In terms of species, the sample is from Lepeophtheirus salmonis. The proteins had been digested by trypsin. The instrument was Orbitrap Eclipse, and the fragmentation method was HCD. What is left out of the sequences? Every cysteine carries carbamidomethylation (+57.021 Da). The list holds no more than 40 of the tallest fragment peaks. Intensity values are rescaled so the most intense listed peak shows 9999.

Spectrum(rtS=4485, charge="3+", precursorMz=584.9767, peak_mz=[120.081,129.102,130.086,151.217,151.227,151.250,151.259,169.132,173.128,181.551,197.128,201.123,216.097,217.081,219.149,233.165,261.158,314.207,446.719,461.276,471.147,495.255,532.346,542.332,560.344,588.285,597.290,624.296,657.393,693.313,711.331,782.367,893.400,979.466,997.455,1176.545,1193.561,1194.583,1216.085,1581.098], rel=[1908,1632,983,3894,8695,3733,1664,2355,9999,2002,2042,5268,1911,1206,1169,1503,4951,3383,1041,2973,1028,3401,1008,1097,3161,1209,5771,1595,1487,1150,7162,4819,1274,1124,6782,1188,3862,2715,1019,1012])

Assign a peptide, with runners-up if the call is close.
SLLFVPVSQASESFNK
Conf.: high

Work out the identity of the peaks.
261.16 y2 | 495.26 y4 | 624.30 y5 | 711.33 y6 | 782.37 y7 | 997.46 y9 | 597.29 y11++ | 201.12 b2 | 314.21 b3 | 461.28 b4 | 560.34 b5 | 657.39 b6 | 129.10 y1-H2O | 130.09 y1-NH3 | 693.31 y6-H2O | 893.40 y8-NH3 | 1176.55 y11-NH3 | 588.29 y11-H2O++ | 542.33 b5-H2O | 173.13 a2 | 532.35 a5 | 169.13 VP-CO internal | 197.13 VP internal | 216.10 SQ internal | 217.08 SE internal | 120.08 Imm-F